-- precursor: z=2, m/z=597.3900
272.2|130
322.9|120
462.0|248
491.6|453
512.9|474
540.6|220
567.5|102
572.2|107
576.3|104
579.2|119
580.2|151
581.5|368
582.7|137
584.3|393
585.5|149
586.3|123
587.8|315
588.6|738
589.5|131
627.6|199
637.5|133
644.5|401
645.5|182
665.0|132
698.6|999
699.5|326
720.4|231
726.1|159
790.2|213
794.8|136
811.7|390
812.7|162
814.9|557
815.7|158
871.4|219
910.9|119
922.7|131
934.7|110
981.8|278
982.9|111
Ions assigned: 272.2 = y2 +PR, 627.6 = y5 +NLK, 698.6 = y6 +A, 811.7 = y7 +L, 910.9 = y8 +V, 981.8 = y9 +A, 491.6 = y9^2, 567.5 = b6, 922.7 = b9 +NLK, 462.0 = b9^2, 588.6 = prec-H2O^2, 699.5 = y6 13C, 812.7 = y7 13C, 982.9 = y9 13C
Peptide candidates:
1. LVAVLANLKPR - 99%
Mods: none | Explained intensity: 44% | Observed mass: 1192.765 Da | Order not shown by the fragments: L1-V2, N7-K9, P10-R11

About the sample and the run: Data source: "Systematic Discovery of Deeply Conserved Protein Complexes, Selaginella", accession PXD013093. The sample was sourced from Selaginella moellendorffii. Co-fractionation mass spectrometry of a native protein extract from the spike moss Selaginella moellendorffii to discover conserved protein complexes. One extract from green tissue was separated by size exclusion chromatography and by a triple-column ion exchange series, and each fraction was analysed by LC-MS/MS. The proteins had been digested by trypsin. Measurements were performed with Orbitrap Fusion Lumos as the instrument. MS2 resolution: low (0.5 m/z tolerance).